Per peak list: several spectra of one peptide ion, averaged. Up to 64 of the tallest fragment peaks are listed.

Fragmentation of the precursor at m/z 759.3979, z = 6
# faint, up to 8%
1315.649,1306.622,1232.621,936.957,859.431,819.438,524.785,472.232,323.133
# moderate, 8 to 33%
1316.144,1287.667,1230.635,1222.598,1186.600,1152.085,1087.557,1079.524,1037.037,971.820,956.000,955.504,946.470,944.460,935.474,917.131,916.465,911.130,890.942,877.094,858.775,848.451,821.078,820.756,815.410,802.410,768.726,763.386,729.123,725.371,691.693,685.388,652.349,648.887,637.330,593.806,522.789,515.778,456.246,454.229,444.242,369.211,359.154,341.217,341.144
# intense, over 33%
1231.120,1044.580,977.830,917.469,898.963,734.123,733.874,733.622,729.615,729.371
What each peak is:
1044.580: y9
522.789: y9 2+
898.963: y15 2+
955.504: y16 2+ +I
637.330: y16 3+
1037.037: y17 2+ +Y
691.693: y17 3+
1087.557: y18 2+ +T
725.371: y18 3+
1230.635: y21 2+ +GTQ
820.756: y21 3+
916.465: y24 3+ +SSL
977.830: y26 3+ +PS
341.217: b3 +VLQ
685.388: b7
848.451: b8 +Y
935.474: b9 +S
917.469: b9-H2O
359.154: int(PSSS)
444.242: int(TKVD)
821.078: y21 3+ isotope
956.000: y16 2+ isotope
1231.120: y21 2+ isotope
Best candidate: VLQSSGLYSLSSVVTVPSSSLGTQTYIC[+57.0215]NVNHKPSNTKVDKR - 0.90
Modifications: carbamidomethylation on C28
Molecular formula: C196H324N56O66S
Share of listed intensity explained: 43%
Order taken from the database: V1-Q3, S4-L7, L10-V16, P17-S18, S19-L21, G22-Q24, C28-K33, P34-R42

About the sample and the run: These are HCD spectra.